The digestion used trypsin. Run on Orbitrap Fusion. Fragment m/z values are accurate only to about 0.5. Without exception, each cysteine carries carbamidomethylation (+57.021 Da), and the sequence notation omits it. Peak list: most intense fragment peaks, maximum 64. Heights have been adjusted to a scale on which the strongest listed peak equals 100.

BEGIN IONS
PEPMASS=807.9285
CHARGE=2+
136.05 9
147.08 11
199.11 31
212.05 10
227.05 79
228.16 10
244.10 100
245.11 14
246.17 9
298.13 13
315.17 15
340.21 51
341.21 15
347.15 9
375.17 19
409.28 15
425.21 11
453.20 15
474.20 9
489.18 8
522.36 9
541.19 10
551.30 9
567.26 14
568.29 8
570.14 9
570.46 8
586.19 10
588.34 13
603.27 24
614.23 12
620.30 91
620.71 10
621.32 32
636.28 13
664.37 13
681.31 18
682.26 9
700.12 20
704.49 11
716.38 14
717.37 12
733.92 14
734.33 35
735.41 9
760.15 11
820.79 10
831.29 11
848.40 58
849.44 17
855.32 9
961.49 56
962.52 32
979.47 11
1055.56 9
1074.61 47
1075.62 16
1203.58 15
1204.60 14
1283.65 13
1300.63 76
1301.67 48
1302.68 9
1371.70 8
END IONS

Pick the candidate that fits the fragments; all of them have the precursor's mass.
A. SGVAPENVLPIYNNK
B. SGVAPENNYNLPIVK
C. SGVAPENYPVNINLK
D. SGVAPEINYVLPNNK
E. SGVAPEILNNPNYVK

It is E, SGVAPEILNNPNYVK.

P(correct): 99%
Labelled peaks: 136.05 imm Y, 147.08 y(1), 244.10 b(3), 246.17 y(2), 315.17 b(4), 409.28 y(3), 541.19 b(6), 603.27 y(5)-NH3, 620.30 y(5), 636.28 b(7)-H2O, 716.38 y(6)-H2O, 734.33 y(6), 735.41 y(6) 13C, 848.40 y(7), 849.44 y(7) 13C, 961.49 y(8), 962.52 y(8) 13C, 1074.61 y(9), 1075.62 y(9) 13C, 1203.58 y(10), 1204.60 y(10) 13C, 1283.65 y(11)-NH3, 1300.63 y(11), 1301.67 y(11) 13C, 1371.70 y(12)